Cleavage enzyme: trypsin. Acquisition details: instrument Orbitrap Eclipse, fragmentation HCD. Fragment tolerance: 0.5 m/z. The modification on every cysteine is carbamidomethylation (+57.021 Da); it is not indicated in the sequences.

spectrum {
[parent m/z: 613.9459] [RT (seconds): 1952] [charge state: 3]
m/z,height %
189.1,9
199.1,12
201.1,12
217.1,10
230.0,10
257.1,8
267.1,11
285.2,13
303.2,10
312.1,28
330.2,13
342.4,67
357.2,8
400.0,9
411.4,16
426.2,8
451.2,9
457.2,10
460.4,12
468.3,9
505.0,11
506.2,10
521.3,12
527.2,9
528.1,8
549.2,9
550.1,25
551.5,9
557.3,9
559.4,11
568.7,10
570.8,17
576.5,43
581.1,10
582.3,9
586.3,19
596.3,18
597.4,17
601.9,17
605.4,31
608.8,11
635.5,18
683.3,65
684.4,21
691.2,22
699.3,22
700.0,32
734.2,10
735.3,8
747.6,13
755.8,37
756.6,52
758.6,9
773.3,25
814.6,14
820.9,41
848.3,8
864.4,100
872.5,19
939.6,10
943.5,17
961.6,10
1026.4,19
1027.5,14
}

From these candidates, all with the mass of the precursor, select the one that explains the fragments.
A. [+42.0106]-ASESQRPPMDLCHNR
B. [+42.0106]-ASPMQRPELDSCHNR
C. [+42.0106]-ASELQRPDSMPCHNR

Final answer: C, [+42.0106]-ASELQRPDSMPCHNR. Compare the matched b and y ions: 13 for A, 10 for B and 16 for C.

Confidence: confident
Fragment matches: y3 (426.2), y4 (586.3), y5 (683.3), y5++ (342.4), y7++ (451.2), y9++ (557.3), y10++ (635.5), y12++ (755.8), y13++ (820.9), y14++ (864.4), y14+++ (576.5), b2 (201.1), b3 (330.2), b8 (939.6), b9 (1026.4), b3-H2O (312.1), y5 isotope (684.4), b9 isotope (1027.5)